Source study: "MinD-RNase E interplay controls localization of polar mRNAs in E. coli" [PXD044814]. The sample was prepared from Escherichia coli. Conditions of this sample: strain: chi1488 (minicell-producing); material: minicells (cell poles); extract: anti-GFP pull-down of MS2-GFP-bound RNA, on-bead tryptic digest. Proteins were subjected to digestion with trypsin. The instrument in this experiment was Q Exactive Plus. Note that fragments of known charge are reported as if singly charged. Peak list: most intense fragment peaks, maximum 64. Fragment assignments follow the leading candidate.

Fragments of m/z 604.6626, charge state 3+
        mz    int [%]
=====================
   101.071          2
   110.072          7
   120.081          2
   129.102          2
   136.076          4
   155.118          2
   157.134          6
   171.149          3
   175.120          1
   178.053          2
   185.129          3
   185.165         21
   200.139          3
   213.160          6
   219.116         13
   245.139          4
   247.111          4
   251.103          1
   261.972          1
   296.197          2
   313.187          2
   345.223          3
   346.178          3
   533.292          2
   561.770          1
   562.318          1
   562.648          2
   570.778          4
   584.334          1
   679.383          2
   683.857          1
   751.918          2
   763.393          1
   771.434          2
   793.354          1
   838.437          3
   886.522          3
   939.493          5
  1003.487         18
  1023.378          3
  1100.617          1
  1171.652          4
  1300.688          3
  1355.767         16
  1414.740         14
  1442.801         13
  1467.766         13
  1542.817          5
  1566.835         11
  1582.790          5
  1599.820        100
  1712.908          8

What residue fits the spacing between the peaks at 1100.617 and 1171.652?
The interval measures 71.035 and matches alanine (A), residue mass 71.037.

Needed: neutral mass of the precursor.
The neutral mass is 1810.966 Da, from (m/z − 1.00728) × 3.

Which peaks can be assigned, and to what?
y1+	175.120
y8+	886.522
y10+	1100.617
y11+	1171.652
y12+	1300.688
y13+	1414.740
y14+	1542.817
y15+	1599.820
y16+	1712.908
b2+	213.160
y14-NH3++	763.393
y15-NH3+	1582.790
a2+	185.165
int AI-CO	157.134
int AI	185.129
immonium Q	101.071

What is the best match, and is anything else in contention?
VIGQNEAVDAVSNAIRR
Match probability: 99%